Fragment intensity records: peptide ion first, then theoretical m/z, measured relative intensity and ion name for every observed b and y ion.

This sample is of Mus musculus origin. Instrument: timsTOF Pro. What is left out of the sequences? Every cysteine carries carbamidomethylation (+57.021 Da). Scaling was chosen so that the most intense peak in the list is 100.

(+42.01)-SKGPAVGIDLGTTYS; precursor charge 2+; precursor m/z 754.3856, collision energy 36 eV
(370.1609 87.4) "y(3)"
(483.2562 10.3) "b(5)"
(528.2300 66.7) "y(5)"
(582.3246 52.9) "b(6)"
(641.3141 31.0) "y(6)"
(752.4301 52.9) "b(8)"
(756.3410 56.3) "y(7)"
(867.4570 23.0) "b(9)"
(980.5411 12.6) "b(10)"
(1025.5150 100.0) "y(10)"
(1096.5521 37.9) "y(11)"

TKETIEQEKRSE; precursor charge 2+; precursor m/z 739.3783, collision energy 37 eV
(359.1925 41.3) "b(3)"
(391.1936 80.9) "y(3)"
(460.2402 33.2) "b(4)"
(519.2885 50.1) "y(4)"
(573.3243 50.5) "b(5)"
(648.3311 49.7) "y(5)"
(702.3668 29.9) "b(6)"
(776.3897 56.9) "y(6)"
(830.4254 15.4) "b(7)"
(905.4323 100.0) "y(7)"
(959.4680 20.4) "b(8)"
(1018.5164 39.3) "y(8)"
(1087.5630 20.0) "b(9)"

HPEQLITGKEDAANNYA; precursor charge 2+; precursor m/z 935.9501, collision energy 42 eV
(492.2201 80.8) "b(4)"
(552.2413 78.2) "y(5)"
(605.3042 53.9) "b(5)"
(623.2784 39.7) "y(6)"
(718.3882 100.0) "b(6)"
(738.3053 53.9) "y(7)"
(819.4359 38.5) "b(7)"
(867.3479 44.9) "y(8)"
(876.4574 29.5) "b(8)"
(1004.5524 12.8) "b(9)"
(1052.4644 51.3) "y(10)"

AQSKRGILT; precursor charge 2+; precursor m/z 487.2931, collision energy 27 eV
(559.3562 11.0) "y(5)"
(571.3311 16.0) "b(5)"
(628.3525 12.9) "b(6)"
(687.4512 20.0) "y(6)"
(741.4366 39.7) "b(7)"
(774.4832 100.0) "y(7)"
(854.5207 8.9) "b(8)"
(902.5418 25.3) "y(8)"